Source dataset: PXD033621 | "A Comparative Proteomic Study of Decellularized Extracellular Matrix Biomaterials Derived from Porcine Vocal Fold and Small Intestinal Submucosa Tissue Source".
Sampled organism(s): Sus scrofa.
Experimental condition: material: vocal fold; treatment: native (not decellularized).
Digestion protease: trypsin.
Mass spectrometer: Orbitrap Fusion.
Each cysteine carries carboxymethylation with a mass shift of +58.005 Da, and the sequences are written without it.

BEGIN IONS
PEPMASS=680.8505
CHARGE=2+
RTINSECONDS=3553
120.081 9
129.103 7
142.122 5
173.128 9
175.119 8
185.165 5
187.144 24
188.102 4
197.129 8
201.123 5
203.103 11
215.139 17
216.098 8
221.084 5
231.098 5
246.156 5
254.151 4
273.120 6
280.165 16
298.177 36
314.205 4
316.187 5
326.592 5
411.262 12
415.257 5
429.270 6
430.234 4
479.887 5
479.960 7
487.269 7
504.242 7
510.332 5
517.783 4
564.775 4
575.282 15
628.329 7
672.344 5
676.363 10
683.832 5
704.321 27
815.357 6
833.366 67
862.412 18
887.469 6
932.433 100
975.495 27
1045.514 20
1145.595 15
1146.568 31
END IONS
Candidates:
- LTTIVEEAEEAR	very high
PTMs: none; Elemental formula: C57H97N15O23; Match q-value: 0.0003
Peak identities:
y8+: 932.433
y7+: 833.366
b3-H2O+: 298.177
y10+: 1146.568
y6+: 704.321
a2+: 187.144
y9+: 1045.514
b2+: 215.139
y5+: 575.282
b4-H2O+: 411.262
int. TT: 203.103
y1+: 175.119
b2-H2O+: 197.129
y4+: 504.242
b4+: 429.270
y7-H2O+: 815.357
prec-NH3++: 672.344
y2+: 246.156
b5-H2O+: 510.332
int. TTIV: 415.257
b3+: 316.187
y10-H2O++: 564.775
int. TIV: 314.205
Likely co-fragmented peptide: NTGIICTIGPASR (2+, m/z 680.85): b2+ 216.098, b3+ 273.120, y8+ 862.412, y9+ 975.495, y11+ 1145.595